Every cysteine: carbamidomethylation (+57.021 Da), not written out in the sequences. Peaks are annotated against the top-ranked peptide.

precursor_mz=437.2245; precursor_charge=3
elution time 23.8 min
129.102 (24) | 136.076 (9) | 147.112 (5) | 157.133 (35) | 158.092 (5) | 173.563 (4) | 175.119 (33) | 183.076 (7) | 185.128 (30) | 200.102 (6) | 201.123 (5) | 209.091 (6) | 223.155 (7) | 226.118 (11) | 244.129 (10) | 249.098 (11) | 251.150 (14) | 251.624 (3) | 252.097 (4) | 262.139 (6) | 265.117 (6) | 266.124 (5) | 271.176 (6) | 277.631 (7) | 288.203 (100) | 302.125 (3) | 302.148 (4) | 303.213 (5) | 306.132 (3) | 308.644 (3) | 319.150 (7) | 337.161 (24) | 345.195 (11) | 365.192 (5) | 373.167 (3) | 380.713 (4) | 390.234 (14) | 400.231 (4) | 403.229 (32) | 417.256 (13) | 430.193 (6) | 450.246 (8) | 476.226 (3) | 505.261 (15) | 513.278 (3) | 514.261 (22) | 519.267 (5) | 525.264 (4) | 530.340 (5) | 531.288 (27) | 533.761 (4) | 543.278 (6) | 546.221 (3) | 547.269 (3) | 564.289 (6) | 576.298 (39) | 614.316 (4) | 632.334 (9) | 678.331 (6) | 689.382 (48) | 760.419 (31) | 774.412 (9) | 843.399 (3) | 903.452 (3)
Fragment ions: y1+ +R at 175.119 | y2+ +L at 288.203 | y3+ +D at 403.229 | y4+ +Q at 531.288 | y5+ +T at 632.334 | b2+ +AQ at 200.102 | b3+ +H at 337.161 | b4+ +L at 450.246 | b5+ +N at 564.289 | b6+ +N at 678.331 | y1-NH3+ at 158.092 | y2-NH3+ at 271.176 | y4-H2O+ at 513.278 | y4-NH3+ at 514.261 | y7-NH3+ at 843.399 | b2-NH3+ at 183.076 | b3-H2O+ at 319.150 | int. HL-CO at 223.155 | int. HL at 251.150 | int. QH at 266.124 | int. HLN at 365.192
Match: AQHLNNTQDLR
Estimated probability: 0.99
Mods: none
Matched intensity: 44%
Backbone bonds with an ion: 9 of 10
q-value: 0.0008
Probably mixed in: NKYEDEINKR/3 at m/z 436.89, with y2+ at 303.213 | y3+ at 417.256 | y4+ at 530.340 | y6+ at 774.412 | y7+ at 903.452

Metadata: Digestion enzyme: trypsin. Run on Orbitrap Fusion.